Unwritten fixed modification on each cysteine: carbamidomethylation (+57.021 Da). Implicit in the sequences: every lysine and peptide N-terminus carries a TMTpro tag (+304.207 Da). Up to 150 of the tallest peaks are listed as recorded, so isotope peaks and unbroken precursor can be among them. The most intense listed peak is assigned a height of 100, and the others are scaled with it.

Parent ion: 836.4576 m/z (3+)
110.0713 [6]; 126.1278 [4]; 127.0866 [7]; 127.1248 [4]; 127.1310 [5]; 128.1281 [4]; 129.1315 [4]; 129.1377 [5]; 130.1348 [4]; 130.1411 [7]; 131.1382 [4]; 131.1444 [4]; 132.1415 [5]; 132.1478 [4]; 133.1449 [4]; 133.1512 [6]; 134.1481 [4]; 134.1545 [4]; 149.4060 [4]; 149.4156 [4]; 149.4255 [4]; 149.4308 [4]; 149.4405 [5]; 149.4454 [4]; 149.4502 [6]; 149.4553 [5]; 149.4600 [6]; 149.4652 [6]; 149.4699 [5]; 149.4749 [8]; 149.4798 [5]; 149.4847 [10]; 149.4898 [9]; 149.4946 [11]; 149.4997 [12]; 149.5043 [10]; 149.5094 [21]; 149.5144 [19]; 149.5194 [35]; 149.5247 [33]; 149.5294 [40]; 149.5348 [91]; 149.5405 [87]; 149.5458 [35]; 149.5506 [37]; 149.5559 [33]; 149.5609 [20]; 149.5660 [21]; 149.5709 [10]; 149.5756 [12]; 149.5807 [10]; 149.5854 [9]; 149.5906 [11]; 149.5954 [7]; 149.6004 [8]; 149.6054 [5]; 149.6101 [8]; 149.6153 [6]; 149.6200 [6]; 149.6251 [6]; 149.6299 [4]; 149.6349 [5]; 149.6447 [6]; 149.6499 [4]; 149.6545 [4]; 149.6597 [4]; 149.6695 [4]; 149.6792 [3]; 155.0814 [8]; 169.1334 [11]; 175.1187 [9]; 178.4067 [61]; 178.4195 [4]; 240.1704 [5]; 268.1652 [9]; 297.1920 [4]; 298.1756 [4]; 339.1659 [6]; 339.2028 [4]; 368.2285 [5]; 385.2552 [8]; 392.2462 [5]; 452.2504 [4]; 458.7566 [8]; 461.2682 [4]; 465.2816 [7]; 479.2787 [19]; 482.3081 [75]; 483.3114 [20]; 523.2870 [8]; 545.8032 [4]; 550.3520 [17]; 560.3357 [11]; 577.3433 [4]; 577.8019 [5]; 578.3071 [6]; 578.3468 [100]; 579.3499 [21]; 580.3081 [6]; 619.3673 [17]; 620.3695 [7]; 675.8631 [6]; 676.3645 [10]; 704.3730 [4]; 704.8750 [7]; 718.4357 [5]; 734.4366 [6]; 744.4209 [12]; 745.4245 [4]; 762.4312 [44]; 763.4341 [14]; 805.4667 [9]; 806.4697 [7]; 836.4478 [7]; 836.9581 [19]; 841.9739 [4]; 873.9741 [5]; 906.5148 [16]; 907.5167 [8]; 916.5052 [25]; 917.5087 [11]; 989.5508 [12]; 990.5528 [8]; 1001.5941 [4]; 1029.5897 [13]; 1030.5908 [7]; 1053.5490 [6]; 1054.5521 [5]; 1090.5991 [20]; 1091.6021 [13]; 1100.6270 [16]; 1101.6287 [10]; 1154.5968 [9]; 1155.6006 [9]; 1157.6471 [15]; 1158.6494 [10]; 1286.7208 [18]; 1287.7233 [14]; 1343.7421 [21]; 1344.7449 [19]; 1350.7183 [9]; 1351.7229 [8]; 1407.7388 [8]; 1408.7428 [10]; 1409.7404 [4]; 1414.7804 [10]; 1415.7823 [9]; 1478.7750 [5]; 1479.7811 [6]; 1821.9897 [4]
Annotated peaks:
578.3468  b3
482.3081  y4
762.4312  b5
916.5052  b7
1343.7421  y13-CH4SO
579.3499  b3 M+1
483.3114  y4 M+1
1090.5991  y10-CH4SO
479.2787  b2
1344.7449  y13-CH4SO M+1
1286.7208  y12-CH4SO
619.3673  y5
550.3520  a3
906.5148  y8
1100.6270  b9
1157.6471  b10
1287.7233  y12-CH4SO M+1
763.4341  b5 M+1
1091.6021  y10-CH4SO M+1
1029.5897  b8
744.4209  b5-H2O
989.5508  y9-CH4SO
917.5087  b7 M+1
560.3357  b3-H2O
1101.6287  b9 M+1
1414.7804  y14-CH4SO
1408.7428  y13 M+1
1158.6494  b10 M+1
1350.7183  y12
1154.5968  y10
805.4667  y7
175.1187  y1
1155.6006  y10 M+1
268.1652  int. PGL
1415.7823  y14-CH4SO M+1
1351.7229  y12 M+1
990.5528  y9-CH4SO M+1
907.5167  y8 M+1
385.2552  y3
1407.7388  y13
523.2870  int. PSPGLA
465.2816  y4-NH3
130.1411  tag reporter
620.3695  y5 M+1
806.4697  y7 M+1
704.8750  y13^2 M+1
1030.5908  b8 M+1
675.8631  y12^2
1053.5490  y9
339.1659  int. PSPG
133.1512  tag reporter
734.4366  a5
578.3071  y10^2 M+1
1479.7811  y14 M+1
110.0713  immonium H
718.4357  y6
1054.5521  y9 M+1
577.8019  y10^2
1478.7750  y14
127.1310  tag reporter
132.1415  tag reporter
368.2285  y3-NH3
392.2462  b1
129.1377  tag reporter
1001.5941  a8
545.8032  y10-CH4SO^2
127.1248  tag reporter
134.1481  tag reporter
126.1278  tag reporter
128.1281  tag reporter
704.3730  y13^2
339.2028  int. PGLA
298.1756  int. PVT
131.1382  tag reporter
745.4245  b5-H2O M+1
132.1478  tag reporter
129.1315  tag reporter
130.1348  tag reporter
133.1449  tag reporter
461.2682  b2-H2O
131.1444  tag reporter
134.1545  tag reporter
452.2504  int. PSPGL
1409.7404  y13 M+2
Hits:
1. SSVPSPGLAGPVTM(+15.99)TSVHPPIR (99%)
Calculated monoisotopic mass: 2506.3538 Da
Precursor mass error: -1.1 ppm
Bond coverage: 17 of 21
Protein's organism: Homo sapiens
Precursor neutral mass: 2506.351 Da
Termini: one end was not made by the enzyme

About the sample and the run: Species sampled: Homo sapiens. Proteins were digested with trypsin. Acquisition: HCD on Orbitrap Fusion Lumos.